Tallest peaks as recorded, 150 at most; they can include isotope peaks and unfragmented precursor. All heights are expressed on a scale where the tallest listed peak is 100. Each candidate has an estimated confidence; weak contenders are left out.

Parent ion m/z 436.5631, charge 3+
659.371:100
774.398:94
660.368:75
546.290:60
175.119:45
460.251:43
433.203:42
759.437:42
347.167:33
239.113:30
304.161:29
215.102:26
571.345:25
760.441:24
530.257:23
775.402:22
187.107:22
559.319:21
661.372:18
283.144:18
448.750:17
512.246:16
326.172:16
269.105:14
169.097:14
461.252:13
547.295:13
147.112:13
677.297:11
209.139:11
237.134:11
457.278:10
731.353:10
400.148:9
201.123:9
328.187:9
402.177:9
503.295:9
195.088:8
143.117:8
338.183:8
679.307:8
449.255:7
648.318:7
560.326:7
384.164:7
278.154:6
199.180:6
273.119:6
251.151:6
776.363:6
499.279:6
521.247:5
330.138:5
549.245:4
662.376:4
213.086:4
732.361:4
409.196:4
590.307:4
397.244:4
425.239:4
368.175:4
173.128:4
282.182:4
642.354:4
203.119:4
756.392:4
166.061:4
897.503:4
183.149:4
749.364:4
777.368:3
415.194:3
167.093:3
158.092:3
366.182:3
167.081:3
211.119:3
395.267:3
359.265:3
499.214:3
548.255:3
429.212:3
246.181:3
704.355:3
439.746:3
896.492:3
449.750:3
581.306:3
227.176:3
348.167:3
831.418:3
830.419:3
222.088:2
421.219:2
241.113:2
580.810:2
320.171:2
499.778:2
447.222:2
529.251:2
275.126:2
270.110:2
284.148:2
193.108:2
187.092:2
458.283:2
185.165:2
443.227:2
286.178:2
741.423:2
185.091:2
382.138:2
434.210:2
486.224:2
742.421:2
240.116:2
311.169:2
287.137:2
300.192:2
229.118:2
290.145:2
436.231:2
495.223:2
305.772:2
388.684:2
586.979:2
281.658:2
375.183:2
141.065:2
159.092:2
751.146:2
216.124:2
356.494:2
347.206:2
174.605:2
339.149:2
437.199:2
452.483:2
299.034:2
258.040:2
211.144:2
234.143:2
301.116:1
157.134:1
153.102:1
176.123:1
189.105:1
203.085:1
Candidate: FYTHVTVLGDR, near certain
Mods: none; Formula: C60H90N16O17; Calculated monoisotopic mass: 1306.6670 Da; Explained intensity: 29%; Source protein: Lipoprotein (B9G79_17985, A0A1Z3NCY2); Species: Bdellovibrio bacteriovorus
Fragment annotation:
- y1, 175.119
- y2, 290.145
- y3, 347.167
- y4, 460.251
- y5, 559.319
- y7, 759.437
- y8, 896.492
- y8++, 448.750
- y9++, 499.279
- y10++, 580.810
- b4, 549.245
- b4++, 275.126
- b5, 648.318
- b6, 749.364
- b6++, 375.183
- y1-NH3, 158.092
- y2-NH3, 273.119
- y3-NH3, 330.138
- y4-NH3, 443.227
- y6-H2O, 642.354
- y7-H2O, 741.423
- y8-H2O++, 439.746
- b6-H2O, 731.353
- b6-H2O++, 366.182
- b7-H2O, 830.419
- a2, 283.144
- a4, 521.247
- int. VTV-H2O, 282.182
- int. VTV, 300.192
- int. THV-H2O, 320.171
- int. THV, 338.183
- int. YTH-H2O, 384.164
- int. YTH, 402.177
- y1 13C, 176.123
- a2 13C, 284.148
- y3 13C, 348.167
- y8++ 13C, 449.255
- y4 13C, 461.252
- y9++ 13C, 499.778
- y5 13C, 560.326
- y10++ 13C, 581.306
- b6-H2O 13C, 732.361
- y7-H2O 13C, 742.421
- y7 13C, 760.441
- b7-H2O 13C, 831.418

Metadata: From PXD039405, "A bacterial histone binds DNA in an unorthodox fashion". Sample conditions: organism: Bdellovibrio bacteriovorus; material: cells; extract: whole cell extract; method: Q Exactive, HCD, 120 min gradient. Proteins were digested with trypsin. These are HCD spectra.